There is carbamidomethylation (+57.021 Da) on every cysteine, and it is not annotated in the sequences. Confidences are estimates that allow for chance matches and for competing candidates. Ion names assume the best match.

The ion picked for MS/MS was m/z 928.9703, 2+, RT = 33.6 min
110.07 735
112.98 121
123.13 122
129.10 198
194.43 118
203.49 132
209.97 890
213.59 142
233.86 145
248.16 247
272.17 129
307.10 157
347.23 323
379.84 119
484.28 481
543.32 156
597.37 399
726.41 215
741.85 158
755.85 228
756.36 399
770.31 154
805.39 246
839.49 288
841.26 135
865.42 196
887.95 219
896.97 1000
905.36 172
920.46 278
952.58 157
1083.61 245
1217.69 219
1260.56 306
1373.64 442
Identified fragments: imm H 110.07, y1-H2O 129.10, y2 248.16, y3 347.23, y4 484.28, y5 597.37, y6 726.41, b14(2+) 755.85, b14(2+) iso1 756.36, b15(2+) 805.39, y7 839.49, parent-CH4SO(2+) 896.97, b9 905.36, parent-NH3(2+) 920.46, y8 952.58, y11 1217.69, b12 1260.56, b13 1373.64
Sequence: GFM(+15.99)NSSGHAILEIHVTK
Reliability: 0.99
Lower-ranked matches: n/a
Mods: oxidation on M3 | Calculated monoisotopic mass: 1855.9251 Da | Error: +0.5 ppm | Cleavages seen: 8 of 16 | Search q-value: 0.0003 | Order not fixed by the main ion series: G1-S6, G7-A9, T16-K17

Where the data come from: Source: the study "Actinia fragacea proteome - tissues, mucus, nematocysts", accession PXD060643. Species: Actinia fragacea. Protein cleavage by trypsin. Instrument = Q Exactive HF.